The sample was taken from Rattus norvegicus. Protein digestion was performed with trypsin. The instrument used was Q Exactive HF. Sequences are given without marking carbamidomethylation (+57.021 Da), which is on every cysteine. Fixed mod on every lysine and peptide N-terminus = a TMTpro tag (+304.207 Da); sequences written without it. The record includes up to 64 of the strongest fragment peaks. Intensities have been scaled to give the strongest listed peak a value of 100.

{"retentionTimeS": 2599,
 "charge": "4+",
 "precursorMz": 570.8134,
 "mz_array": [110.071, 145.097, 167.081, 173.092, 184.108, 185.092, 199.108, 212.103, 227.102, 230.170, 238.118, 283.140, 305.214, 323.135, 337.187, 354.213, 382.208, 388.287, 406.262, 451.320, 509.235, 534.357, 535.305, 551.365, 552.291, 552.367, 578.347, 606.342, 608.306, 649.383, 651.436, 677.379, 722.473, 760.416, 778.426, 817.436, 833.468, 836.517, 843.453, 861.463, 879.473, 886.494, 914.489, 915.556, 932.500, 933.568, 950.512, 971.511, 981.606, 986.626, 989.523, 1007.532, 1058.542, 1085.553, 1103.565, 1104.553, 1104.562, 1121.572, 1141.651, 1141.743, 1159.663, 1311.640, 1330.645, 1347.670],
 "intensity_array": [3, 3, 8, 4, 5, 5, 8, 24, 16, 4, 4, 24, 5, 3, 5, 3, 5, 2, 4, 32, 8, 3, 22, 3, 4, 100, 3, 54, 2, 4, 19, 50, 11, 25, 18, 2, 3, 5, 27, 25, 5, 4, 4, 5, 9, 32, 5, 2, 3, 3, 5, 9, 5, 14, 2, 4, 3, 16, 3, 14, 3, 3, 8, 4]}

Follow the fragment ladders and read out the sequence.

For the precursor at m/z 570.8134 in charge state 4+, the neutral mass is 2279.224 Da.

Reading the y ions from the C-terminus, with water plus a proton (19.018) as the start:
y1 451.320: +432.302 = K(+304.21)
y2 552.367: +101.047 = T
y3 651.436: +99.069 = V
y4 722.473: +71.037 = A
y5 836.517: +114.044 = N
y6 933.568: +97.051 = P
y8 1159.663: +226.095 = perhaps E + P (order unknown)
Subtracting the last y ion from MH+: 1120.57 = a gap, not read here

b ladder, starting at 1.007 for a proton, read from the N-terminus:
b1 406.262: +405.255 = T with the terminal +304.21
b2 535.305: +129.043 = E
b3 606.342: +71.037 = A
b4 677.379: +71.037 = A
b5 778.426: +101.047 = T
b6 879.473: +101.047 = T
b7 950.512: +71.039 = A
b8 1007.532: +57.020 = G
b9 1121.572: +114.040 = N
b11 1347.670: +226.098 = perhaps E + P (order unknown)

Partial sequence: TEAATTAGN[226.098 Da]PNAVTK.

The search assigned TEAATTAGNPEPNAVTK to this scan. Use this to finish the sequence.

PE accounts for the 226.098 gap (calc. 226.095).
Peptide mass: 2279.225 Da (calculated).

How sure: 99%
Peak identities: 145.097 int(AT-CO), 173.092 int(AT), 184.108 int(NP-CO), 199.108 int(PE-CO), 212.103 int(NP), 227.102 int(PE), 283.140 int(PNA), 305.214 tag ion, 382.208 int(PNAV), 406.262 b1, 451.320 y1, 509.235 int(PEPNA), 534.357 y2-H2O, 535.305 b2, 552.367 y2, 578.347 a3, 606.342 b3, 608.306 int(PEPNAV), 649.383 a4, 651.436 y3, 677.379 b4, 722.473 y4, 760.416 b5-H2O, 778.426 b5, 836.517 y5, 861.463 b6-H2O, 879.473 b6, 915.556 y6-H2O, 932.500 b7-H2O, 933.568 y6, 950.512 b7, 989.523 b8-H2O, 1007.532 b8, 1103.565 b9-H2O, 1104.553 b9-NH3, 1104.562 b9-H2O iso1, 1121.572 b9, 1141.651 y8-H2O, 1159.663 y8, 1330.645 b11-NH3, 1347.670 b11